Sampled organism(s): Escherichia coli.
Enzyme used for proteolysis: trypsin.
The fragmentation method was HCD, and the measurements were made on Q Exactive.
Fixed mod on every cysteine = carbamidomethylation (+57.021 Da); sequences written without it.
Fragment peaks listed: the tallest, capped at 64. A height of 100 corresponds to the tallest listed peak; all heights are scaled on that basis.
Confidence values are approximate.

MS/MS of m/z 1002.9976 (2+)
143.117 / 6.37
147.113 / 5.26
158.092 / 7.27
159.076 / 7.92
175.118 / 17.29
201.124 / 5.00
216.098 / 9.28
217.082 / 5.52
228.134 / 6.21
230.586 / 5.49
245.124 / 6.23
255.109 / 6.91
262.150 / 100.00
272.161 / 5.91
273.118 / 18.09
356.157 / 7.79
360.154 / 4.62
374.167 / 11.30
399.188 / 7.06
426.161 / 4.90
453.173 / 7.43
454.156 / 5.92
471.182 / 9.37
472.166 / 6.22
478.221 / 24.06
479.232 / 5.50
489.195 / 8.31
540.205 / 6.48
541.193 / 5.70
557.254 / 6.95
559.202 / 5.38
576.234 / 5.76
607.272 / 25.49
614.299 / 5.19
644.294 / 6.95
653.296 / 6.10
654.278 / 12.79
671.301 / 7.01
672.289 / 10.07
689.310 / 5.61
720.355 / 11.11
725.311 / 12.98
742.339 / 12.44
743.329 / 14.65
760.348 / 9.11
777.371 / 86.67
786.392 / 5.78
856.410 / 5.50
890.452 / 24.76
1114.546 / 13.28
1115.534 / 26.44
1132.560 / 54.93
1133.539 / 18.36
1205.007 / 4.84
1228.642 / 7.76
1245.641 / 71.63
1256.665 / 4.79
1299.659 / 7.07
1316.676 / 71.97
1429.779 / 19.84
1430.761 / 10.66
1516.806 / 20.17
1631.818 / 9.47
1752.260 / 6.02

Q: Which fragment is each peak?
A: 175.118: y1, 262.150: y2, 478.221: y4, 607.272: y5, 720.355: y6, 777.371: y7, 890.452: y8, 1132.560: y10, 1245.641: y11, 1316.676: y12, 1429.779: y13, 1516.806: y14, 1631.818: y15, 159.076: b2, 273.118: b3, 374.167: b4, 489.195: b5, 576.234: b6, 689.310: b7, 760.348: b8, 1115.534: b11, 158.092: y1-NH3, 360.154: y3-NH3, 1114.546: y10-H2O, 1299.659: y12-NH3, 255.109: b3-H2O, 356.157: b4-H2O, 471.182: b5-H2O, 472.166: b5-NH3, 559.202: b6-NH3, 671.301: b7-H2O, 672.289: b7-NH3, 742.339: b8-H2O, 743.329: b8-NH3, 856.410: b9-NH3, 245.124: a3, 201.124: SL internal, 216.098: NT internal, 217.082: TD internal, 228.134: NI internal, 272.161: SLA internal

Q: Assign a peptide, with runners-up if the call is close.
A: {"TGNTDSLALQNIGLETDSR": "confident"}

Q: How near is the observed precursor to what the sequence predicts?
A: The calculated m/z comes out at 1002.9953, for an error of +2.3 ppm.

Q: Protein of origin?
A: Soluble pyridine nucleotide transhydrogenase (sthA, Q8X727), residues 272 to 290.